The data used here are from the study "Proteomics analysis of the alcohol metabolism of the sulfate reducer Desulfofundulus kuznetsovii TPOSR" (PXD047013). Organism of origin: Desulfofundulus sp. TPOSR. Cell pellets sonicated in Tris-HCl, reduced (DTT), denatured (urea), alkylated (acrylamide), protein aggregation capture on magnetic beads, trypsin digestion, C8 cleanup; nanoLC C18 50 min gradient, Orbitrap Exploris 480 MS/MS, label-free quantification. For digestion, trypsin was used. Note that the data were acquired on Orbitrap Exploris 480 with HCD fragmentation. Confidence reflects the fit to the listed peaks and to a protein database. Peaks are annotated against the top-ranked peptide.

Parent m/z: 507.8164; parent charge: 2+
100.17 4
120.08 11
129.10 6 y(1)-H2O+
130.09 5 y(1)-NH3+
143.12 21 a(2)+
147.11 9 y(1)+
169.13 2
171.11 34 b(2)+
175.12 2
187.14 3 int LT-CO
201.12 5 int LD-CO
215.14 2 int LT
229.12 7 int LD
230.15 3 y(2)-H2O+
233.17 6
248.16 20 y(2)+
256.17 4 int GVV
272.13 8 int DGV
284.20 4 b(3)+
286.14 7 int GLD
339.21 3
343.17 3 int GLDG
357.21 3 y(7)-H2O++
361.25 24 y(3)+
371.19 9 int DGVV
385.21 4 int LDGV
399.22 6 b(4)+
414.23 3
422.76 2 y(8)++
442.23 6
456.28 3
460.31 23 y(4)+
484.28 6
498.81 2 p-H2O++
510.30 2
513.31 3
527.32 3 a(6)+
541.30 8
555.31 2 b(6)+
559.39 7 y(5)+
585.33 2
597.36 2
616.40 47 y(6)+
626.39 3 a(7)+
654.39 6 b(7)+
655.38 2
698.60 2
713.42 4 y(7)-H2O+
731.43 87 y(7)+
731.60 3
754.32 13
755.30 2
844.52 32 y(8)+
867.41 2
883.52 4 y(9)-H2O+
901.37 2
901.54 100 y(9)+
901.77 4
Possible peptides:
  LGLDGVVLTK [near certain, 99%]
PTMs: none
Error: +6.1 ppm
Backbone bonds with an ion: 9 of 9
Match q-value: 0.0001